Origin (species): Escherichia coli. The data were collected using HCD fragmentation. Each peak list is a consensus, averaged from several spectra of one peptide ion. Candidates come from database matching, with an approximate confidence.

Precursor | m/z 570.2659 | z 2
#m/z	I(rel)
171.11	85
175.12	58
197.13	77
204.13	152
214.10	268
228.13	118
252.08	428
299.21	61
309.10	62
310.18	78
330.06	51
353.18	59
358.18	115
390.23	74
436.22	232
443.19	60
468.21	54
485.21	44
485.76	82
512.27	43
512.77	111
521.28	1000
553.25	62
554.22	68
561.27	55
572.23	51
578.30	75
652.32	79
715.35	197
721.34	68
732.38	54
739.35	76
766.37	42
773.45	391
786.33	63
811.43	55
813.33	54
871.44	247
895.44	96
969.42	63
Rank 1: AVGVH[Phospho]QSAYK (fairly confident)
Theoretical neutral mass: 1138.5172 Da
Matched peaks: 171.11 b2, 228.13 b3, 310.18 y2, 485.21 y8²⁺, 521.28 precursor-H3PO4²⁺, 578.30 y5-H2O, 813.33 y6, 969.42 y8